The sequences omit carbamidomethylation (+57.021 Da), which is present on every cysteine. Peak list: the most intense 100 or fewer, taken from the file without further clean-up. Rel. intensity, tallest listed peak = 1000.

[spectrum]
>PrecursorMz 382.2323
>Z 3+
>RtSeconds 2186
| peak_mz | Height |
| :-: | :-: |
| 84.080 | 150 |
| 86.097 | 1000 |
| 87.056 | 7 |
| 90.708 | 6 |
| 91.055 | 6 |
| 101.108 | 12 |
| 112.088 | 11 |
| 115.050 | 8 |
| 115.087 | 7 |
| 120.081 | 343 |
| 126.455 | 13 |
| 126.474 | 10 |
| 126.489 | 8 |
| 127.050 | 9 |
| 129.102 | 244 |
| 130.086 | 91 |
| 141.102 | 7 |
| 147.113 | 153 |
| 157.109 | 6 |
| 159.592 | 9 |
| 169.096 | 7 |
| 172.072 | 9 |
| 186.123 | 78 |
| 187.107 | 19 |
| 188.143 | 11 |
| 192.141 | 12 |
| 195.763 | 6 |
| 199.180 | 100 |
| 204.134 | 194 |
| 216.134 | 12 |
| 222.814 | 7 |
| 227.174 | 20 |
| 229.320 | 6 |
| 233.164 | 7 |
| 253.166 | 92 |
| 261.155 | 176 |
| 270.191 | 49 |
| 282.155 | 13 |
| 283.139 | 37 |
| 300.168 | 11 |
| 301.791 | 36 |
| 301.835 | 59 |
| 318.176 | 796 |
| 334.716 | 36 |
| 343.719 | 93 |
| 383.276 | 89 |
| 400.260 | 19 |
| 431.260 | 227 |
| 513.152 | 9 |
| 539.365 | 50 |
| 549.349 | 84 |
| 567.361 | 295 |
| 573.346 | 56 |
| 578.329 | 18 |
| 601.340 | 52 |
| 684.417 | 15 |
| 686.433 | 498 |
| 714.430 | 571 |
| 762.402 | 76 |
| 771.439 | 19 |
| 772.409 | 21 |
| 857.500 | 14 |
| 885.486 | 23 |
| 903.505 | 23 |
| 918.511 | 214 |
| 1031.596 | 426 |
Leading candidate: LLRPSFLGGGK
How sure: 0.99
Next best: none close
Monoisotopic mass: 1143.6764 Da
Mass error: -1.2 ppm
Source protein: Enoyl reductase (ER) domain-containing protein (SMACR_05628, A0A8S8ZIR0)
Observed mass: 1143.675 Da
Assignments: 84.080 [Imm-K-NH3] | 86.097 [Imm-L/I] | 87.056 [int(GG-CO)] | 101.108 [Imm-K] | 112.088 [Imm-R-NH3] | 115.050 [int(GG)] | 120.081 [Imm-F] | 129.102 [y1-H2O] | 130.086 [y1-NH3] | 147.113 [y1] | 159.592 [y4^2] | 172.072 [int(GGG)] | 186.123 [y2-H2O] | 187.107 [y2-NH3] | 192.141 [b3^2] | 199.180 [a2] | 204.134 [y2] | 216.134 [y5^2] | 227.174 [b2] | 261.155 [y3] | 270.191 [int(LR)] | 300.168 [y4-H2O] | 318.176 [y4] | 431.260 [y5] | 539.365 [a5] | 549.349 [b5-H2O] | 567.361 [b5] | 578.329 [y6] | 686.433 [a6] | 714.430 [b6] | 918.511 [y9] | 1031.596 [y10]

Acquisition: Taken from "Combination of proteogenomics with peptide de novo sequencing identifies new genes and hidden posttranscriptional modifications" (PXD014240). Sample from Sordaria macrospora. Recorded for this sample: strain: R19027 (wild type); genotype: wild type; genome: PRJNA391581; material: mycelium; time: 7 days; medium: BMM liquid medium; method: trypsin digestion, pH 8. Digestion of the proteins employed trypsin.